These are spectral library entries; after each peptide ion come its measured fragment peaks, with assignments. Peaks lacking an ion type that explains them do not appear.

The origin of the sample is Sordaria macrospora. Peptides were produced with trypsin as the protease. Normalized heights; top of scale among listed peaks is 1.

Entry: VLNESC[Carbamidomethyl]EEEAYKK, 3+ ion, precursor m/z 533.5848
129.1020 = 1.000 "y1-18"
130.0860 = 0.123 "y1-17"
133.0433 = 0.033 "imm. C(cam)"
136.0756 = 0.051 "imm. Y"
147.1129 = 0.233 "y1"
173.0926 = 0.051 "internal EA-28"
183.0760 = 0.044 "internal EA-18"
185.1646 = 0.731 "a2"
201.0868 = 0.138 "internal EA"
213.1592 = 0.270 "b2"
216.0974 = 0.180 "internal NE-28"
226.0821 = 0.121 "internal NE-18"
228.1346 = 0.128 "internal LN"
244.0926 = 0.260 "internal NE"
248.0686 = 0.033 "internal SC[Carbamidomethyl]"
275.2071 = 0.112 "y2"
292.1651 = 0.039 "internal YK"
327.2053 = 0.035 "b3"
331.1242 = 0.034 "internal NES"
438.2707 = 0.101 "y3"
509.3075 = 0.151 "y4"
572.2521 = 0.035 "y9^2+"
627.7678 = 0.046 "y10-18^2+"
638.3467 = 0.111 "y5"
693.7947 = 0.162 "y11^2+"
767.3927 = 0.126 "y6"
1056.4612 = 0.139 "y8"
1143.4950 = 0.438 "y9"
1272.5396 = 0.063 "y10"
Estimated confidence: 99%

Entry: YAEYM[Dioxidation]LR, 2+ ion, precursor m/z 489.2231
84.0446 = 0.017 "imm. E-18"
86.0968 = 0.107 "imm. L/I"
102.0547 = 0.030 "imm. E"
136.0755 = 1.000 "imm. Y"
158.0918 = 0.016 "y1-17"
173.0911 = 0.012 "internal AE-28"
175.1185 = 0.087 "y1"
201.0867 = 0.020 "internal AE"
207.1120 = 0.535 "a2"
235.1072 = 0.191 "b2"
271.1770 = 0.023 "y2-17"
288.2028 = 0.046 "y2"
327.1002 = 0.022 "internal YM[Dioxidation]"
364.1492 = 0.020 "b3"
434.2085 = 0.011 "y3-17"
451.2318 = 0.065 "y3"
614.2958 = 0.271 "y4"
725.3322 = 0.057 "y5-18"
743.3358 = 0.502 "y5"
814.3734 = 0.317 "y6"
Estimated confidence: 90%

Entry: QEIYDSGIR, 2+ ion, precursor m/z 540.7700
84.0449 = 0.113 "imm. E-18"
86.0967 = 0.736 "imm. L/I"
101.0713 = 0.100 "a1"
102.0551 = 0.022 "imm. E"
136.0754 = 0.381 "imm. Y"
158.0921 = 0.017 "y1-17"
175.1191 = 0.184 "y1"
230.1130 = 0.143 "a2"
240.0971 = 0.374 "b2-18"
241.0811 = 0.120 "b2-17"
249.1594 = 0.079 "internal IY-28"
258.1085 = 0.184 "b2"
271.1740 = 0.016 "y2-17"
277.1531 = 0.015 "internal IY"
279.0982 = 0.039 "internal YD"
345.2229 = 0.088 "y3"
353.1806 = 0.118 "b3-18"
354.1662 = 0.085 "b3-17"
371.1927 = 0.069 "b3"
415.2310 = 0.013 "y4-17"
432.2563 = 0.850 "y4"
516.2454 = 0.019 "b4-18"
530.2623 = 0.022 "y5-17"
531.7641 = 0.442 "p-18^2+"
547.2831 = 0.602 "y5"
631.2711 = 0.130 "b5-18"
692.3331 = 0.022 "y6-18"
710.3449 = 1.000 "y6"
775.3194 = 0.045 "b7-18"
823.4348 = 0.670 "y7"
952.4735 = 0.044 "y8"
Estimated confidence: 99%